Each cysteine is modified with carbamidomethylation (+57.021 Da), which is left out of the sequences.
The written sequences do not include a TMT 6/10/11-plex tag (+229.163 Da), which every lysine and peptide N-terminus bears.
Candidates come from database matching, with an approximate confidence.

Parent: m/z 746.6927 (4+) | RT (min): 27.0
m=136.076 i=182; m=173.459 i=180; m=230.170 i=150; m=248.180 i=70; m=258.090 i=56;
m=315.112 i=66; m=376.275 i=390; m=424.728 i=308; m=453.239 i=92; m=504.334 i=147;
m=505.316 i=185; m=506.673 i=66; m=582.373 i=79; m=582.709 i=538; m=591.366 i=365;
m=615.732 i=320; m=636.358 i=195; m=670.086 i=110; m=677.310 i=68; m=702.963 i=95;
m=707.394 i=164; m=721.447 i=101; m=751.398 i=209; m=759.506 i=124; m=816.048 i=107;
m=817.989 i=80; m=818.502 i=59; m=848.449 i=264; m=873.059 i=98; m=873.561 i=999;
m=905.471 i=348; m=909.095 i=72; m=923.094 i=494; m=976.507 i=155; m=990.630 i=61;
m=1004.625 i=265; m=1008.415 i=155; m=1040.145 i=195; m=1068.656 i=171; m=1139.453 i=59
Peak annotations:
imm(Y)	136.076
whole tag	230.170
internal PC	258.090
internal GPC	315.112
y1	376.275
y5^2	424.728
y6^2	453.239
y2	504.334
b7^3	506.673
b9^3	582.709
y3	591.366
b10^3	615.732
b11^3	670.086
b6^2	702.963
y4	751.398
b7^2	759.506
b8^2	816.048
y5	848.449
b9^2	873.561
y6	905.471
b10^2	923.094
y7	976.507
b11^2	1004.625
b12^2	1040.145
b13^2	1068.656
Plausible peptides:
1. SKKYPLLLDVYAGPCSQK [very strong, 99%]
Formula: C126[13C]16H231N27[15N]4O35S
Mass error: +1.0 ppm
Share of listed intensity explained: 79%
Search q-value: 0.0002
Source protein: Dipeptidyl peptidase 4 (DPP4, P27487)
Location: 537-554
Order not shown by the fragments: S1-L6

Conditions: Organism of origin: Homo sapiens. Digestion was done with trypsin. Spectra from Orbitrap Fusion, fragmentation method HCD.